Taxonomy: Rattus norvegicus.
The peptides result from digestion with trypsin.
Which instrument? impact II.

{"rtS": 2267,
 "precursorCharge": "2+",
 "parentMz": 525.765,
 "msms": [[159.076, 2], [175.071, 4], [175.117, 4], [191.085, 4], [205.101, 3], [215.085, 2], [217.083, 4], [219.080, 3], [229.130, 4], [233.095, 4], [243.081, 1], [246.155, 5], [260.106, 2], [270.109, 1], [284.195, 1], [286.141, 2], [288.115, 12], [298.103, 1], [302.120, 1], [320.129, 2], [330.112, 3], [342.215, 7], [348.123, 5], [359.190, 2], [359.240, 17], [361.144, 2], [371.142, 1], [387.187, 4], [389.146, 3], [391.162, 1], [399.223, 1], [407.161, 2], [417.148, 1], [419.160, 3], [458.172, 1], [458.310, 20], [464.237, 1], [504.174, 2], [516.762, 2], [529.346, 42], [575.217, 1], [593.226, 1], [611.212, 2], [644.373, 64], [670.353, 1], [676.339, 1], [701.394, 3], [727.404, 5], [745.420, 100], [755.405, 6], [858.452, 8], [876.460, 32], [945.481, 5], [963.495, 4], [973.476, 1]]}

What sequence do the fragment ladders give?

With a charge of 2+, the precursor at m/z 525.765 amounts to 1049.515 Da as a neutral molecule.

y ladder as read from the C-terminus, with water plus a proton (19.018) as the base:
y1 175.117: +156.099 = R
y2 246.155: +71.038 = A
y3 359.240: +113.085 = L/I
y4 458.310: +99.070 = V
y5 529.346: +71.036 = A
y6 644.373: +115.027 = D
y7 745.420: +101.047 = T
y8 876.460: +131.040 = M
y9 963.495: +87.035 = S
From the end of the y ladder to the whole peptide (MH+): 87.03 = S

b fragments, read from the N-terminus, starting with one proton (1.007):
b2 175.071: +174.064 = tentatively A + C, or S + S, order unknown
b4 407.161: +232.090 = tentatively M + T, order unknown
b 593.226: +186.065 = tentatively W, or A + D, or E + G, order unknown

We match the spectrum to SSMTDAVLAR, calculated mass 1049.518 Da. The ladders do not distinguish L from I.

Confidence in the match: 0.99
Ion assignments: 175.071: b2, 175.117: y1, 191.085: int. SM-CO, 205.101: int. MT-CO, 215.085: int. MT-H2O, 217.083: int. TD, 219.080: int. SM, 229.130: y2-NH3, 233.095: int. MT, 246.155: y2, 284.195: int. AVL, 286.141: int. DAV, 320.129: int. SMT, 330.112: int. MTD-H2O, 342.215: y3-NH3, 348.123: int. MTD, 359.240: y3, 387.187: int. TDAV, 389.146: b4-H2O, 399.223: int. DAVL, 407.161: b4, 419.160: int. MTDA, 458.310: y4, 504.174: b5-H2O, 516.762: parent-H2O^2, 529.346: y5, 575.217: b6-H2O, 593.226: b6, 644.373: y6, 727.404: y7-H2O, 745.420: y7, 858.452: y8-H2O, 876.460: y8, 945.481: y9-H2O, 963.495: y9